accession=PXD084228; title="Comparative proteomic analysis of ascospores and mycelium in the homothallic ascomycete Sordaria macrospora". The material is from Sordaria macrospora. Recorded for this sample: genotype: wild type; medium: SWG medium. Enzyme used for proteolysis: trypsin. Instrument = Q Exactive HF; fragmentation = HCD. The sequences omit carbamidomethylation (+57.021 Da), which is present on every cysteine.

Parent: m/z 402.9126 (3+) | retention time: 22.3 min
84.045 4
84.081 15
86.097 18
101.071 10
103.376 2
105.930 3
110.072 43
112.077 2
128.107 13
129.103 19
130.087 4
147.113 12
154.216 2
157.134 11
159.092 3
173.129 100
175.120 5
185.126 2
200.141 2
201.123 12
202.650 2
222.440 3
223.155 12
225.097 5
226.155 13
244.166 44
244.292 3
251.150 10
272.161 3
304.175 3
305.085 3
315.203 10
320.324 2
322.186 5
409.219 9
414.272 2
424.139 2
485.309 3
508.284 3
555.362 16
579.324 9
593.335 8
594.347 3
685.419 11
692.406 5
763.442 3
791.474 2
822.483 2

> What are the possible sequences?
TVALHSLAVAPK, probability 99%

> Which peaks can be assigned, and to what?
84.08 is imm. K-NH3; 86.10 is imm. L/I; 110.07 is imm. H; 129.10 is y1-H2O+; 130.09 is y1-NH3+; 147.11 is y1+; 173.13 is a2+; 201.12 is b2+; 223.16 is internal LH-CO; 225.10 is internal HS; 226.16 is y2-H2O+; 244.17 is y2+; 251.15 is internal LH; 272.16 is b3+; 315.20 is y3+; 322.19 is internal ALH; 409.22 is internal ALHS; 414.27 is y4+; 485.31 is y5+; 685.42 is y7+; 822.48 is y8+

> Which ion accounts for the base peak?
m/z 173.129 is due to a2+, that is, the first 2 residues (TV), charge 1+, minus CO.

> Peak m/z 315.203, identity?
m/z 315.203 = y3+; the last 3 residues (APK), charge 1+.

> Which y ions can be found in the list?
y1, y2, y3, y4, y5, y7 and y8.